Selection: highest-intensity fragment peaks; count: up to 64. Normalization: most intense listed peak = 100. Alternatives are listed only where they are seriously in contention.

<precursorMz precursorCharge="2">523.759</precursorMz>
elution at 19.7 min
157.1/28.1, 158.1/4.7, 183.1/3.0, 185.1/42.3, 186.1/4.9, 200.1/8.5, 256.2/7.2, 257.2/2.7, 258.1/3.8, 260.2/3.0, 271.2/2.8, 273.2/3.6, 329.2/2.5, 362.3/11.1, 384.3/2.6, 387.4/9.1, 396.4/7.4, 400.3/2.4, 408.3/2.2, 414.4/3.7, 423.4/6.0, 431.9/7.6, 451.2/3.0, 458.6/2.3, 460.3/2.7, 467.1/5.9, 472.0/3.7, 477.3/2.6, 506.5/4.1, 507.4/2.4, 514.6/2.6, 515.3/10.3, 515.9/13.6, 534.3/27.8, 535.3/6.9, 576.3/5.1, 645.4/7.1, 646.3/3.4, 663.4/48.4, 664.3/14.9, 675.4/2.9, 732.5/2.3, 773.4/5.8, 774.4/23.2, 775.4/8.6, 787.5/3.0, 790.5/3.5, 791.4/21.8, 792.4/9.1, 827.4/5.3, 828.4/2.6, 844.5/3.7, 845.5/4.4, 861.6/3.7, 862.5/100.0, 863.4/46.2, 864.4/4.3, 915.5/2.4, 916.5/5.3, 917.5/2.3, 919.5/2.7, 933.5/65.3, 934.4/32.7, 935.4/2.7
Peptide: IAAQEGDSQK
How sure: 99%
Calculated mass: 1045.5040 Da | Intensity explained: 77% | Cleavages seen: 7 of 9 | Precursor neutral mass: 1045.503 Da | Residues the ladder does not order: S8-K10
Fragment assignments:
mz,ion
362.3,y3
477.3,y4
534.3,y5
663.4,y6
791.4,y7
862.5,y8
933.5,y9
185.1,b2
256.2,b3
384.3,b4
460.3,y4-NH3
645.4,y6-H2O
773.4,y7-H2O
774.4,y7-NH3
387.4,y7-H2O++
844.5,y8-H2O
845.5,y8-NH3
915.5,y9-H2O
916.5,y9-NH3
157.1,a2
535.3,y5 isotope
664.3,y6 isotope
775.4,y7-NH3 isotope
792.4,y7 isotope
863.4,y8 isotope
917.5,y9-NH3 isotope
934.4,y9 isotope

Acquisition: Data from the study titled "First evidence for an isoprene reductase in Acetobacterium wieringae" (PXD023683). Conditions of this sample: organism: enrichment culture (Acetobacterium wieringae and Comamonas sp.); material: cells; medium: H2/bicarbonate minimal medium; treatment: no isoprene; time: 10 days. Proteins were cut into peptides with trypsin. The spectra come from Orbitrap Fusion Lumos, and fragmentation was by HCD. MS2 resolution: low (0.5 m/z tolerance).